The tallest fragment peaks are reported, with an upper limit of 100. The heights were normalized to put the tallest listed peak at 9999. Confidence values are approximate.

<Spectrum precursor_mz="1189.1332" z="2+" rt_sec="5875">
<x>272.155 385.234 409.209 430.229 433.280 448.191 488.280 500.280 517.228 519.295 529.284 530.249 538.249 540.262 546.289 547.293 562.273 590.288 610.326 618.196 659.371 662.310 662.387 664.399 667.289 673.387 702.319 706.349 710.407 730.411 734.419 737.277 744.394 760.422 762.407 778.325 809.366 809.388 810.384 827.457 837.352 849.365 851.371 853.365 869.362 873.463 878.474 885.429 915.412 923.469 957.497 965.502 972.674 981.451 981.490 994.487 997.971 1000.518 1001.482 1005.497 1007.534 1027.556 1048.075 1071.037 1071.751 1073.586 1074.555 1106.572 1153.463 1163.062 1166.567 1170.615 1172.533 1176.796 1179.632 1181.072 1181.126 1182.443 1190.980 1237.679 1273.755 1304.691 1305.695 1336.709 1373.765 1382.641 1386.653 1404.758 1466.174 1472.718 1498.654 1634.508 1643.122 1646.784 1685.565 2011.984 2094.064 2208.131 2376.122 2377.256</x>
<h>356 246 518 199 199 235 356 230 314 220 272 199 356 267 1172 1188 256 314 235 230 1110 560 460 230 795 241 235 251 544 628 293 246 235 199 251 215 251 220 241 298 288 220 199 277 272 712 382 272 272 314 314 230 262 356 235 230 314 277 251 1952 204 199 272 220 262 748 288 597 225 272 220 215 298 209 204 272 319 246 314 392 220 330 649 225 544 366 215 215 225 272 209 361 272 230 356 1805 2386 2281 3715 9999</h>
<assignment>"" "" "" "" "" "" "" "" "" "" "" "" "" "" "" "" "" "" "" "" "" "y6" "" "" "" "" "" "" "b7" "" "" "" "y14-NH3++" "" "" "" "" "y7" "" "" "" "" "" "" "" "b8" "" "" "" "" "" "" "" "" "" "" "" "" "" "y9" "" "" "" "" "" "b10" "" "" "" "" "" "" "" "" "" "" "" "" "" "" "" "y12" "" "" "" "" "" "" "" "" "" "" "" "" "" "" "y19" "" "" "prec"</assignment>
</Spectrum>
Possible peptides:
* GLLPDTLYTVSLVPVFAETEGR [0.90]
Monoisotopic mass: 2376.2577 Da; Error: -2.5 ppm; Backbone bonds with an ion: 7 of 21; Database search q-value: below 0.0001; Residues the ladder does not order: G1-L3, P4-L7, T9-V10, S11-V13, P14-V15, A17-R22

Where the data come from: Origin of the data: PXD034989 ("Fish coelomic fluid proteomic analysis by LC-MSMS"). Proteolytic enzyme: trypsin. Acquisition instrument: timsTOF Pro.